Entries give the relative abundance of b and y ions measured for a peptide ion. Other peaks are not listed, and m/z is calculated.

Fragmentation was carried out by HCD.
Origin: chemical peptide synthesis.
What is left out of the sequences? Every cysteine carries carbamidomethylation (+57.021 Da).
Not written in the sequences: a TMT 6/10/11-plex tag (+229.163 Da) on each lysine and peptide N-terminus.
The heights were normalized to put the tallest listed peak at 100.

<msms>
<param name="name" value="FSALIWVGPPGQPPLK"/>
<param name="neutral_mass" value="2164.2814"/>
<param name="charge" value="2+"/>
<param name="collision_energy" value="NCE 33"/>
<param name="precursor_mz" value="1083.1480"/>
<moz>376.28 377.24 464.27 489.36 531.83 535.31 586.41 648.39 683.47 761.48 811.52 868.55 947.56 965.60 1046.62 1062.65 1103.65 1119.67 1218.74 1404.82 1482.83 1517.90</moz>
<intensity>11 6 6 1 7 17 6 41 100 56 1 3 29 7 27 22 17 30 7 7 4 2</intensity>
<annotation>"y1+" "b1+" "b2+" "y2+" "y8++" "b3+" "y3+" "b4+" "y4+" "b5+" "y5+" "y6+" "b6+" "y7+" "b7+" "y8+" "b8+" "y9+" "y10+" "y11+" "b12+" "y12+"</annotation>
</msms>

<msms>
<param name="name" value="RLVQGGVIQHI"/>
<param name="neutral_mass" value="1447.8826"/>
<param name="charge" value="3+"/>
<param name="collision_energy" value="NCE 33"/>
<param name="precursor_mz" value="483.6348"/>
<moz>132.10 193.64 269.16 363.74 392.26 397.22 420.77 470.30 510.30 526.84 590.87 659.40 840.53 939.59 1052.68 1180.74</moz>
<intensity>2 1 42 2 1 2 10 65 1 62 100 2 1 7 6 1</intensity>
<annotation>"y1+" "b1++" "y2+" "b4++" "b5++" "y3+" "b6++" "b7++" "y4+" "b8++" "b9++" "b10++" "b6+" "b7+" "b8+" "b9+"</annotation>
</msms>

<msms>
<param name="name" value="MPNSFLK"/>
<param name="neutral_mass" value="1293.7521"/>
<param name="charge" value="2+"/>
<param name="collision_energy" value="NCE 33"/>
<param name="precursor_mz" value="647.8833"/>
<moz>361.21 376.28 458.26 467.78 489.36 572.31 636.43 659.34 723.46 806.41 837.50 919.49 934.56</moz>
<intensity>100 22 2 10 12 3 9 4 14 5 4 6 88</intensity>
<annotation>"b1+" "y1+" "b2+" "y6++" "y2+" "b3+" "y3+" "b4+" "y4+" "b5+" "y5+" "b6+" "y6+"</annotation>
</msms>

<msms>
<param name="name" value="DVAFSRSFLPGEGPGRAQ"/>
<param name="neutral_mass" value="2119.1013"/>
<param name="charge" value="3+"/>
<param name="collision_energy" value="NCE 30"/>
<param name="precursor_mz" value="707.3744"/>
<moz>147.08 218.11 345.20 434.72 444.27 453.26 496.77 515.30 528.29 570.31 585.31 626.85 662.37 703.89 714.35 768.41 771.37 796.92 803.41 838.93 868.43 873.95 888.46 981.51 1128.58 1215.61</moz>
<intensity>14 7 29 45 6 24 8 12 11 18 63 68 11 20 6 100 12 30 10 27 81 11 45 25 9 10</intensity>
<annotation>"y1+" "y2+" "b1+" "y9++" "b2+" "b6++" "b7++" "b3+" "y5+" "b8++" "y6+" "b9++" "b4+" "b11++" "y7+" "b12++" "y8+" "b13++" "y15++" "y16++" "y9+" "b15++" "y17++" "y10+" "y11+" "y12+"</annotation>
</msms>

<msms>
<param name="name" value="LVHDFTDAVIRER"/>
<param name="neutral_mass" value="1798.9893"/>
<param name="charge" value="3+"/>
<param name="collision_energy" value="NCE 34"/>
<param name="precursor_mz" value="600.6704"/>
<moz>175.12 290.19 304.16 336.71 343.25 347.71 372.23 421.24 429.74 442.32 460.26 471.77 529.28 553.80 564.80 573.35 611.31 614.33 672.42 679.84 694.41 729.38 743.45 748.92 813.45 841.48 858.48 942.52 1057.55</moz>
<intensity>40 15 4 3 20 57 100 12 4 26 2 5 23 77 13 10 7 23 4 11 42 10 9 5 17 8 3 5 15</intensity>
<annotation>"y1+" "b3++" "y2+" "y5++" "b1+" "b4++" "y6++" "b5++" "y7++" "b2+" "y3+" "b6++" "b7++" "y9++" "b8++" "y4+" "y10++" "b9++" "y5+" "y11++" "b4+" "y12++" "y6+" "b11++" "b12++" "b5+" "y7+" "b6+" "b7+"</annotation>
</msms>

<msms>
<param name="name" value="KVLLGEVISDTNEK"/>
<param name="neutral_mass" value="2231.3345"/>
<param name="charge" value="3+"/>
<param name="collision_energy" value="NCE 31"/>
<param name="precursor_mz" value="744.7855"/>
<moz>294.22 343.75 360.71 376.28 400.29 456.84 461.74 485.35 505.32 518.28 549.87 587.43 599.40 619.36 655.94 686.50 699.46 720.41 756.97 799.58 807.50 835.44 864.52 912.66 922.47 929.04 969.69 1035.55 1098.73 1134.62 1197.80 1263.66 1310.88 1320.68 1433.77 1512.94 1546.85</moz>
<intensity>1 4 2 16 17 20 1 7 9 4 68 2 100 16 65 1 22 25 32 3 9 23 5 4 67 8 2 32 10 9 11 2 5 10 4 1 1</intensity>
<annotation>"b1++" "b2++" "y4++" "y1+" "b3++" "b4++" "y6++" "b5++" "y2+" "y7++" "b6++" "b1+" "b7++" "y3+" "b8++" "b2+" "b9++" "y4+" "b10++" "b3+" "b11++" "y5+" "b12++" "b4+" "y6+" "b13++" "b5+" "y7+" "b6+" "y8+" "b7+" "y9+" "b8+" "y10+" "y11+" "b10+" "y12+"</annotation>
</msms>

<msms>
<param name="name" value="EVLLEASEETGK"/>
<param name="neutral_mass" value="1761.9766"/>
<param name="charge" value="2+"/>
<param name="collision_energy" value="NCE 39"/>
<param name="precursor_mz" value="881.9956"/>
<moz>359.21 376.28 433.30 458.28 534.34 571.37 663.39 684.45 792.43 813.49 879.46 884.53 950.50 971.56 1079.54 1100.60 1192.63 1229.65 1305.71 1330.69 1387.72 1404.78</moz>
<intensity>100 24 37 99 40 93 24 46 13 52 28 22 34 8 25 7 23 8 17 3 2 10</intensity>
<annotation>"b1+" "y1+" "y2+" "b2+" "y3+" "b3+" "y4+" "b4+" "y5+" "b5+" "y6+" "b6+" "y7+" "b7+" "y8+" "b8+" "y9+" "b9+" "y10+" "b10+" "b11+" "y11+"</annotation>
</msms>

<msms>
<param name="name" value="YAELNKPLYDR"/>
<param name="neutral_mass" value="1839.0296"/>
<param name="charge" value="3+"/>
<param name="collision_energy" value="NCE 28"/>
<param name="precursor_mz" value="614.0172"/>
<moz>175.12 290.15 393.23 464.27 510.81 589.35 593.31 624.37 663.35 688.89 694.42 775.95 833.47</moz>
<intensity>69 3 11 3 5 50 16 28 13 4 18 11 100</intensity>
<annotation>"y1+" "y2+" "b1+" "b2+" "y6++" "b6++" "b3+" "y8++" "y5+" "y9++" "b8++" "b9++" "b10++"</annotation>
</msms>

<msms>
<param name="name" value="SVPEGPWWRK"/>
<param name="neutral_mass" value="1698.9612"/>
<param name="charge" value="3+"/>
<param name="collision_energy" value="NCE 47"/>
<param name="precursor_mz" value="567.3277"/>
<moz>317.20 359.73 376.28 416.27 501.30 513.32 529.81 532.38 594.33 642.37 642.86 692.39 699.39 718.46 796.44 982.52 1001.59 1058.61 1284.71</moz>
<intensity>90 1 52 100 3 2 18 3 1 18 13 2 36 2 1 2 1 5 7</intensity>
<annotation>"b1+" "y3++" "y1+" "b2+" "y5++" "b3+" "y6++" "y2+" "y7++" "b4+" "y8++" "y9++" "b5+" "y3+" "b6+" "b7+" "y5+" "y6+" "y8+"</annotation>
</msms>

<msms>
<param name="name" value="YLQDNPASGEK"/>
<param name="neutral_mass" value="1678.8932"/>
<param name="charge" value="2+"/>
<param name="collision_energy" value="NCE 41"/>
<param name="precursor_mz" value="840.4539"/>
<moz>376.28 393.23 505.32 506.32 562.34 634.38 649.37 720.41 749.40 817.46 863.45 931.50 960.50 1031.54 1046.53 1118.57 1174.59 1175.59 1287.67 1304.63</moz>
<intensity>43 100 13 43 26 22 31 10 65 45 26 14 5 4 5 2 3 2 3 1</intensity>
<annotation>"y1+" "b1+" "y2+" "b2+" "y3+" "b3+" "y4+" "y5+" "b4+" "y6+" "b5+" "y7+" "b6+" "b7+" "y8+" "b8+" "y9+" "b9+" "y10+" "b10+"</annotation>
</msms>

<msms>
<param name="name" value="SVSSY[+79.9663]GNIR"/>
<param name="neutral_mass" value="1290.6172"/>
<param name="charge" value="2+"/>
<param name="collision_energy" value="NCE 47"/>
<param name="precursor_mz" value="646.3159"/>
<moz>175.12 288.20 317.20 402.25 416.27 459.27 503.30 590.33 789.33 833.36 876.36 890.39 975.43 1004.43</moz>
<intensity>100 20 60 6 31 7 30 31 4 5 6 8 2 7</intensity>
<annotation>"y1+" "y2+" "b1+" "y3+" "b2+" "y4+" "b3+" "b4+" "y6+" "b5+" "y7+" "b6+" "y8+" "b7+"</annotation>
</msms>